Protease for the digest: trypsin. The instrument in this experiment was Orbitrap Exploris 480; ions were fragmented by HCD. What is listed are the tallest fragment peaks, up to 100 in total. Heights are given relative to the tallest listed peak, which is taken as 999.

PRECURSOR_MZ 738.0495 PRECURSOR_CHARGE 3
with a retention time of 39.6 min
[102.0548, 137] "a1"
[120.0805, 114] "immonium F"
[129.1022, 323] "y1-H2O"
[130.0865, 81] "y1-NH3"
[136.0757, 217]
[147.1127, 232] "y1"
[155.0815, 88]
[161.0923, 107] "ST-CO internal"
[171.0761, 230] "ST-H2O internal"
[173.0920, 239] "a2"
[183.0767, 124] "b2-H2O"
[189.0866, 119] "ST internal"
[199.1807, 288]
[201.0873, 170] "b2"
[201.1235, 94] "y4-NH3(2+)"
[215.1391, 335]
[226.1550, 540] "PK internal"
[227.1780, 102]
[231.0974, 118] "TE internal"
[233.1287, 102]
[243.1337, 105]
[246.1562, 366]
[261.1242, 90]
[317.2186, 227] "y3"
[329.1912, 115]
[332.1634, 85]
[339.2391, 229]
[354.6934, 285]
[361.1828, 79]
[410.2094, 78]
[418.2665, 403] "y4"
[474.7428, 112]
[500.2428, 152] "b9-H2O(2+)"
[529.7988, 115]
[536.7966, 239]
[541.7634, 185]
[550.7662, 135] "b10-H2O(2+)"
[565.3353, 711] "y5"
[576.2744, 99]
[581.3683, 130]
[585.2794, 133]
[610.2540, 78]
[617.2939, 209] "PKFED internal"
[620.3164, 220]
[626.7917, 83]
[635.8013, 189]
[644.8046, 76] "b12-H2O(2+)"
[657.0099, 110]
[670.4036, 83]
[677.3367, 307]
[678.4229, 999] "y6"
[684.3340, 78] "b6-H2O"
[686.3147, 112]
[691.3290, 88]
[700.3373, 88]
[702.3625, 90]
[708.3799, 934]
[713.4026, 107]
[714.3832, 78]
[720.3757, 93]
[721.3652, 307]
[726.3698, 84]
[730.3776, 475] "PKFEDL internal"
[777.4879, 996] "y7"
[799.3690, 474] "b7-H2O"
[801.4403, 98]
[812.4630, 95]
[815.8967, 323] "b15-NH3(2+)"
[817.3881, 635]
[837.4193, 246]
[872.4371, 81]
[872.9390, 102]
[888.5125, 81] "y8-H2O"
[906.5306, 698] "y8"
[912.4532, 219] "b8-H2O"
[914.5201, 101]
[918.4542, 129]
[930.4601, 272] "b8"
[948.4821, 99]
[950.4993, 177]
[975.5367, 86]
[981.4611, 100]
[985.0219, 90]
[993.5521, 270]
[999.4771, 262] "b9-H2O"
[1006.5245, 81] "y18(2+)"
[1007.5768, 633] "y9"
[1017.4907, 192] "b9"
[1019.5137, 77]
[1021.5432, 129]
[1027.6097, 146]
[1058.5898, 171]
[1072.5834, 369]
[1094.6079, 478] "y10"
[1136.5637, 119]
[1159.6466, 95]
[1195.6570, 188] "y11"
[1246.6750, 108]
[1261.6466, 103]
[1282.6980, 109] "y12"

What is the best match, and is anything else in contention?
* EAPKFEDLSTSTEVLFTGIK	99%

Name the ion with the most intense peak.
What appears at m/z 678.4229 is y6, namely the last 6 residues (LFTGIK), charge 1+.

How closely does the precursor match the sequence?
The expected m/z is 738.0510, making the error -2.0 ppm.

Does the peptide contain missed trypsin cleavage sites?
missed=1; after K4.